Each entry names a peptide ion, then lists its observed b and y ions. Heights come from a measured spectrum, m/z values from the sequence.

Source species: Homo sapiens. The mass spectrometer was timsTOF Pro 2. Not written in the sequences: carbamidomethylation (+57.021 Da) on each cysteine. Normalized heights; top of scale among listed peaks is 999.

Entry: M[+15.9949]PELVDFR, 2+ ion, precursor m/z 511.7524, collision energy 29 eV
-----
    322.187 -> I=710 [y2+]
    374.138 -> I=768 [b3+]
    437.214 -> I=528 [y3+]
    487.222 -> I=520 [b4+]
    536.283 -> I=999 [y4+]
    649.367 -> I=908 [y5+]
    701.317 -> I=471 [b6+]
    778.409 -> I=363 [y6+]
    848.386 -> I=512 [b7+]
    875.462 -> I=471 [y7+]
-----

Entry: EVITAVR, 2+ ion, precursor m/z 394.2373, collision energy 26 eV
-----
    274.187 -> I=21 [y2+]
    345.224 -> I=388 [y3+]
    446.272 -> I=999 [y4+]
    559.356 -> I=647 [y5+]
    658.425 -> I=80 [y6+]
-----

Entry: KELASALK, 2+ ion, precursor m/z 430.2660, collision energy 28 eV
-----
    260.197 -> I=192 [y2+]
    331.234 -> I=179 [y3+]
    371.229 -> I=298 [b3+]
    418.266 -> I=366 [y4+]
    442.266 -> I=208 [b4+]
    489.303 -> I=438 [y5+]
    529.298 -> I=129 [b5+]
    600.335 -> I=870 [b6+]
    602.387 -> I=701 [y6+]
    713.419 -> I=493 [b7+]
    731.430 -> I=999 [y7+]
-----